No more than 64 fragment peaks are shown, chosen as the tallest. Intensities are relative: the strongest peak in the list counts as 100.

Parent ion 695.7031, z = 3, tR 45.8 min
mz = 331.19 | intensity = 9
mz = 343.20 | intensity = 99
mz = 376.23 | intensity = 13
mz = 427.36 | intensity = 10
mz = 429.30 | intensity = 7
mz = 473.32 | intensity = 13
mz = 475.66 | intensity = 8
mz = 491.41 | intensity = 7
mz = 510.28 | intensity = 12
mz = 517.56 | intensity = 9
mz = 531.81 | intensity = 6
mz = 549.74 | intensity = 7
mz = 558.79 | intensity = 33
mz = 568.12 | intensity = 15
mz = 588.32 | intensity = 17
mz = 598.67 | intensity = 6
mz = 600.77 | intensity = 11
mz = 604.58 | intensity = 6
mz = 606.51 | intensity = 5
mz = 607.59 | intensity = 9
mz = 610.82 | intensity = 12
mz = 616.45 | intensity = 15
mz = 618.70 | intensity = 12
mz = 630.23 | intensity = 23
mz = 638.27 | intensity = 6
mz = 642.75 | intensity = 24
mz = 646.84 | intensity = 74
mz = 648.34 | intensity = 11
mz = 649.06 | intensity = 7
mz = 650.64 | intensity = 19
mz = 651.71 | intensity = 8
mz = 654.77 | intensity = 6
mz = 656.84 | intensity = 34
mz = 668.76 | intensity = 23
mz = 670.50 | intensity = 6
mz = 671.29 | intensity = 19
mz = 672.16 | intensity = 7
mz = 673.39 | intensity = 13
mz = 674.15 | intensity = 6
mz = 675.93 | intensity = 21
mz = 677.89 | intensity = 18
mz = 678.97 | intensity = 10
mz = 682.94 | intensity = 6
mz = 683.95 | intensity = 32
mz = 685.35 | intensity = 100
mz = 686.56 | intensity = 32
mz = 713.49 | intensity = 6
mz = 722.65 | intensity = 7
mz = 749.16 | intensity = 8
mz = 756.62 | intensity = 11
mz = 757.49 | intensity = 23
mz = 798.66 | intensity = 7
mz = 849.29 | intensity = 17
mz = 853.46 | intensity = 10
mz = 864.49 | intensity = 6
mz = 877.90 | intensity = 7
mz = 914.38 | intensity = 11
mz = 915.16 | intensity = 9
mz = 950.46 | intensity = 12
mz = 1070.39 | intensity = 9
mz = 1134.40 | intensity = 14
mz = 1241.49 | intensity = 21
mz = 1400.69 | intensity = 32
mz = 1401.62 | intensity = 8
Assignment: [TMT6plex]-TPGPPGLTTT[Phospho]PAPPDK[TMT6plex]
Certainty: 70%
Competing matches: [TMT6plex]-TPGPPGLTT[Phospho]TPAPPDK[TMT6plex] (25%)
Too few site-determining ions to place the modification firmly.
From protein: Retinoic acid-induced protein 1 (RAI1, Q7Z5J4)
Protein's organism: Homo sapiens
Peaks accounted for under the best match: b1+ (331.19); y4++ (343.20); y1+ (376.23); y6++ (427.36); y2-H2O+ (473.32); b8++ (475.66); y2+ (491.41); y8++ or b10-H3PO4++ (568.12); y3+ (588.32); b11-H3PO4++ (616.45); y9++ (618.70); y11-H3PO4++ (654.77); y4+ (685.35); y6+ (853.46); y15++ (877.90); b8+ (950.46); b12+ (1400.69); b12+ isotope (1401.62)

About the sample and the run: Sample from Homo sapiens. Protease used: trypsin. These are CID spectra acquired on Orbitrap Fusion Lumos. Fragment m/z values are accurate only to about 0.5.